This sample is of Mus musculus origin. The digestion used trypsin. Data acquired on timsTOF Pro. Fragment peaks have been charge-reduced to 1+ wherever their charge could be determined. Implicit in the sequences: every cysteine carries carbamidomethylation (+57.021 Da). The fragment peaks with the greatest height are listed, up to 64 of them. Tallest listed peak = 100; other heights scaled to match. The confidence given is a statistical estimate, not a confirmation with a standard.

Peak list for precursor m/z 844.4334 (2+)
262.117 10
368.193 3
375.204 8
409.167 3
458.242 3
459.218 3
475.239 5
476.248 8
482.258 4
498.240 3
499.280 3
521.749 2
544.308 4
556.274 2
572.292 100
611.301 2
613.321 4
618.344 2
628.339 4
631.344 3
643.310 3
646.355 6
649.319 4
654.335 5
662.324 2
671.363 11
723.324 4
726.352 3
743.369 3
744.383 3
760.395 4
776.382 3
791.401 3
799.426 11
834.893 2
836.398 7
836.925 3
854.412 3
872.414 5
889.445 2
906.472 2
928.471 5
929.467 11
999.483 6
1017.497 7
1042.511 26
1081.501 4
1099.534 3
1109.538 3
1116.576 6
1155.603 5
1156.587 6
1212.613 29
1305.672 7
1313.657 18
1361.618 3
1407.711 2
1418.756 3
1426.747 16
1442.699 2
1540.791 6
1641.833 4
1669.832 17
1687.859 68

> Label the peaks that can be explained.
| m/z | ion |
|---|---|
| 572.292 | y4 |
| 1687.859 | precursor |
| 1212.613 | y10 |
| 1042.511 | y8 |
| 1313.657 | y11 |
| 1426.747 | y12 |
| 799.426 | y6 |
| 671.363 | y5 |
| 262.117 | b2 |
| 476.248 | b4 |
| 375.204 | b3 |
| 1017.497 | b9 |
| 1540.791 | y13 |
| 646.355 | b6 |
| 1116.576 | b10 |
| 999.483 | b9-H2O |
| 928.471 | y7 |
| 654.335 | y5-NH3 |
| 872.414 | b8-NH3 |
| 475.239 | y3 |
| 1155.603 | y9 |
| 628.339 | b6-H2O |
| 760.395 | b7 |
| 458.242 | b4-H2O |
| 1099.534 | b10-NH3 |
| 743.369 | b7-NH3 |
| 459.218 | b4-NH3 |
| 889.445 | b8 |
| 521.749 | y8++ |

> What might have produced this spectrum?
FNLTGLNEQVPHYR
How sure: 0.99